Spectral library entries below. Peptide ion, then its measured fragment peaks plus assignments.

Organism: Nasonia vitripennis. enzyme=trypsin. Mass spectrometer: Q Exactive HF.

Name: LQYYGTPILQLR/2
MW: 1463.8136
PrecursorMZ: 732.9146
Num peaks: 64
101.071 5 immonium Q
102.055 5
104.053 5
110.071 12
120.081 19
129.102 16
130.086 5
131.118 35
136.075 30 immonium Y
143.117 2
147.112 7
157.133 8
159.091 4
169.133 5
171.112 2
175.118 17 y1
183.149 2
185.128 5
185.164 4
197.128 7
199.179 4
201.122 4
203.121 10
208.096 5
214.155 5 a2
225.123 24 b2-NH3
231.114 6
233.164 5
242.149 100 b2
257.138 2
261.157 4
285.133 6
288.200 4 y2
299.138 13 internal YY-CO
300.149 2
306.159 9
327.132 7 internal YY
354.165 4
360.190 2
388.185 4 b3-NH3
405.212 20 b3
416.259 6 y3
529.343 6 y4
578.222 4
667.362 4 y11-H2O++
692.364 7
692.875 3
739.480 66 y6
740.889 6
747.380 5
816.489 4
818.424 5
840.526 12 y7
879.537 4 y8-H2O
887.942 2
897.549 60 y8
929.455 4
946.477 4
1002.495 11
1042.595 4 y9-H2O
1060.612 54 y9
1205.659 5 y10-H2O
1223.674 91 y10
1334.692 2
Confidence in the match: 0.99

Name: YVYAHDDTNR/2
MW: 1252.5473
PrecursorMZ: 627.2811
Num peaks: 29
96.074 7
107.711 6
110.071 10 immonium H
129.102 18
136.075 76 immonium Y
147.112 9
157.133 30
170.188 6
175.119 6 y1
185.129 7
214.994 11
235.143 100 a2
263.138 66 b2
372.167 7 internal YAH
379.163 45 y6++
390.206 20 y3
414.684 32 y7++
426.200 10 b3
496.213 47 y8++
505.234 19 y4
535.779 30
545.754 9 y9++
619.336 8
620.264 37 y5
688.403 7
757.319 57 y6
828.359 51 y7
991.422 77 y8
1070.559 17
Confidence in the match: 0.99

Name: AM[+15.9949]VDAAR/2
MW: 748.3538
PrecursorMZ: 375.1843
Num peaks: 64
56.050 2
70.066 7
72.081 22 immonium V
74.061 5
84.045 5
84.081 38
86.097 10
110.071 5
112.087 5 immonium R-NH3
116.071 2
120.081 14
127.087 11
129.102 47
129.113 2 immonium R
130.086 6
136.064 2
136.076 50
138.055 100
141.066 2
147.112 10
155.081 15 b2-CH4SO
158.093 8 y1-NH3
175.119 27 y1
176.106 3
185.165 2
202.053 33
219.079 34 b2
219.116 4
221.129 6
226.118 2
229.130 2 y2-NH3
230.150 5
235.143 16
246.155 3 y2
249.122 2
251.159 2
271.142 2
276.166 10
281.158 10
300.164 2 y3-NH3
301.684 5
305.159 11
307.666 22 y6-CH4SO++
317.193 31 y3
339.177 2
339.666 6 y6++
343.184 48 p-CH4SO++
357.067 6
365.687 9
373.218 23
422.700 5
431.212 27
432.152 2
432.219 52 y4
434.224 7
480.745 16
490.257 2
501.310 10
513.277 2 y5-H2O
531.288 75 y5
533.283 2
541.271 6
602.362 3
619.300 7
Confidence in the match: 0.99

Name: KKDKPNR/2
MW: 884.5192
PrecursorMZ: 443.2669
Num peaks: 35
63.791 1
70.066 1 immonium P
84.081 100 immonium K-NH3
86.221 1
101.108 12 a1
102.091 2
112.087 1 immonium R-NH3
113.108 1
129.102 79
129.113 3 immonium R
175.119 11 y1
199.107 2
222.160 7
226.117 4
239.187 1 b2-H2O
240.171 6 b2-NH3
244.129 2 internal KD
257.197 12 b2
354.213 4 b3-H2O
355.198 2 b3-NH3
370.705 8 y6-NH3++
372.224 15 b3
379.219 36 y6++
386.215 28 y3
417.235 1
417.731 2
426.242 6
434.260 12 p-H2O++
434.755 60 p-NH3++
500.317 8 b4
514.310 56 y4
612.309 2 y5-NH3
629.337 60 y5
711.415 2 b6
757.432 18 y6
Confidence in the match: 0.99